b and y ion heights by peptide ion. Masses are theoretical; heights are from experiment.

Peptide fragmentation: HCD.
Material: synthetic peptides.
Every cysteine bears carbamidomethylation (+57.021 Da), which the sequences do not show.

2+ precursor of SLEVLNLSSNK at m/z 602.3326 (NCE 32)
	201.123 -- 10000 [b2]
	775.431 -- 7300 [y7]
	330.166 -- 6401 [b3]
	1003.542 -- 5898 [y9]
	662.347 -- 5200 [y6]
	874.499 -- 4700 [y8]
	435.220 -- 4199 [y4]
	548.304 -- 2100 [y5]
	348.188 -- 1899 [y3]
	429.234 -- 1500 [b4]
	261.156 -- 900 [y2]
	147.113 -- 400 [y1]
	542.318 -- 200 [b5]
	656.361 -- 200 [b6]
	769.445 -- 200 [b7]
	856.477 -- 200 [b8]
	388.219 -- 100 [y7++]

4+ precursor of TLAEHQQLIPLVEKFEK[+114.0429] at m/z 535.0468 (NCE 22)
	552.308 -- 10000 [y8++]
	641.683 -- 5698 [y15+++]
	215.139 -- 3501 [b2]
	461.243 -- 1801 [b8++]
	1103.609 -- 1500 [y8]
	921.479 -- 1400 [b8]
	517.785 -- 1300 [b9++]
	368.541 -- 1000 [y8+++]
	794.404 -- 1000 [y5]
	893.473 -- 1000 [y6]
	261.156 -- 800 [y1]
	447.240 -- 800 [y6++]
	503.782 -- 700 [y7++]
	566.311 -- 700 [b10++]
	1034.563 -- 700 [b9]
	608.850 -- 600 [y9++]
	404.701 -- 500 [b7++]
	529.303 -- 500 [y12+++]
	618.004 -- 400 [y14+++]
	665.362 -- 400 [y4]
	679.377 -- 400 [y16+++]
	537.267 -- 300 [y3]
	622.854 -- 300 [b11++]
	808.395 -- 300 [b7]
	1006.557 -- 300 [y7]
	286.176 -- 200 [b3]
	672.388 -- 200 [b12++]
	574.989 -- 100 [y13+++]

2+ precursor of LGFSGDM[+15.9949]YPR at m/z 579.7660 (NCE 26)
	841.351 -- 10000 [y7]
	494.713 -- 7202 [y8++]
	754.319 -- 6499 [y6]
	1045.441 -- 4800 [y9]
	272.172 -- 1899 [y2]
	421.179 -- 1899 [y7++]
	988.419 -- 1899 [y8]
	171.113 -- 1700 [b2]
	318.181 -- 1500 [b3]
	523.224 -- 1400 [y9++]
	582.270 -- 1400 [y4]
	697.297 -- 1300 [y5]
	405.213 -- 1000 [b4]
	435.235 -- 900 [y3]
	175.119 -- 300 [y1]
	887.360 -- 300 [b8]
	377.663 -- 200 [y6++]
	577.262 -- 200 [b6]
	349.152 -- 100 [y5++]
	462.235 -- 100 [b5]

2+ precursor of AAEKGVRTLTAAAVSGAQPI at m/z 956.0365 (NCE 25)
	841.963 -- 10000 [b18++]
	229.155 -- 5400 [y2]
	777.934 -- 2200 [b17++]
	1682.918 -- 1600 [b18]
	670.388 -- 1500 [b14++]
	1339.769 -- 1400 [b14]
	620.854 -- 1200 [b13++]
	742.409 -- 1000 [y8]
	1554.860 -- 900 [b17]
	713.904 -- 700 [b15++]
	1240.701 -- 700 [b13]
	357.213 -- 600 [y3]
	572.304 -- 600 [y6]
	1169.664 -- 600 [b12]
	1098.627 -- 500 [b11]
	890.489 -- 400 [b19++]
	926.542 -- 400 [b9]
	1426.801 -- 300 [b15]
	132.102 -- 200 [y1]
	556.309 -- 200 [b6]
	671.372 -- 200 [y7]
	712.410 -- 200 [b7]
	813.458 -- 200 [b8]
	1027.589 -- 200 [b10]
	1483.823 -- 200 [b16]
	1511.854 -- 200 [y16]
	485.272 -- 100 [y5]

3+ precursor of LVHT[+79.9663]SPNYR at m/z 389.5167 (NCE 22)
	275.143 -- 10000 [y4++]
	452.225 -- 9199 [y3]
	338.182 -- 8901 [y2]
	527.229 -- 8901 [y8++]
	549.278 -- 7100 [y4]
	477.695 -- 4900 [y7++]
	350.219 -- 3301 [b3]
	618.265 -- 2500 [b5]
	636.310 -- 2100 [y5]
	318.659 -- 1200 [y5++]
	175.119 -- 1100 [y1]
	309.636 -- 1100 [b5++]
	415.184 -- 800 [b7++]
	213.160 -- 700 [b2]
	266.120 -- 600 [b4++]
	817.324 -- 400 [y6]
	531.233 -- 300 [b4]
	829.360 -- 300 [b7]
	169.595 -- 200 [y2++]
	175.613 -- 200 [b3++]

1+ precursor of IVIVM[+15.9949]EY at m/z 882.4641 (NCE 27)
	458.159 -- 10000 [y3]
	326.244 -- 8701 [b3]
	213.160 -- 7300 [b2]
	557.228 -- 3899 [y4]
	425.312 -- 3101 [b4]
	701.390 -- 3101 [b6]
	572.348 -- 2600 [b5]
	670.312 -- 1500 [y5]
	311.124 -- 900 [y2]
	182.081 -- 600 [y1]

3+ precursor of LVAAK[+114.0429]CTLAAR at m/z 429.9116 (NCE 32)
	691.356 -- 10000 [y6]
	531.325 -- 4900 [y5]
	317.193 -- 3899 [y3]
	430.277 -- 3601 [y4]
	467.250 -- 2700 [y7++]
	213.160 -- 2500 [b2]
	175.119 -- 1700 [y1]
	933.493 -- 1500 [y7]
	246.156 -- 1300 [y2]
	502.769 -- 1000 [y8++]
	538.287 -- 800 [y9++]
	1004.531 -- 600 [y8]
	284.197 -- 400 [b3]
	429.729 -- 200 [b7++]
	587.822 -- 100 [y10++]
	1075.568 -- 100 [y9]

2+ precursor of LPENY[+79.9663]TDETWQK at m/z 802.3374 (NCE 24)
	745.795 -- 10000 [y11++]
	697.259 -- 1300 [b5]
	562.298 -- 1000 [y4]
	907.416 -- 900 [y7]
	147.113 -- 800 [y1]
	275.171 -- 800 [y2]
	340.187 -- 700 [b3]
	913.334 -- 700 [b7]
	1150.445 -- 700 [y8]
	211.144 -- 600 [b2]
	1264.488 -- 600 [y9]
	691.341 -- 300 [y5]
	1143.424 -- 300 [b9]
	1393.531 -- 300 [y10]

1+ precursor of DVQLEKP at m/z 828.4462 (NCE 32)
	343.161 -- 10000 [b3]
	456.245 -- 3101 [b4]
	215.103 -- 2500 [b2]
	244.166 -- 1899 [y2]
	585.288 -- 1100 [b5]
	116.071 -- 400 [y1]
	373.208 -- 400 [y3]
	486.292 -- 400 [y4]
	614.351 -- 200 [y5]

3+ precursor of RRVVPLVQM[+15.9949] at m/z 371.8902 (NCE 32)
	361.245 -- 10000 [b6++]
	166.053 -- 3501 [y1]
	304.703 -- 3401 [b5++]
	721.483 -- 2900 [b6]
	410.779 -- 2500 [b7++]
	256.177 -- 1700 [b4++]
	474.809 -- 800 [b8++]
	608.399 -- 600 [b5]
	820.552 -- 500 [b7]
	511.346 -- 400 [b4]
	157.108 -- 300 [b2++]
	206.643 -- 200 [b3++]
	313.210 -- 200 [b2]
	294.112 -- 100 [y2]

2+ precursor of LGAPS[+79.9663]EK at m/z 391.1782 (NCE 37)
	171.113 -- 10000 [b2]
	147.113 -- 4600 [y1]
	276.155 -- 2100 [y2]
	270.607 -- 700 [y4++]
	242.150 -- 600 [b3]
	540.207 -- 600 [y4]
	668.265 -- 500 [y6]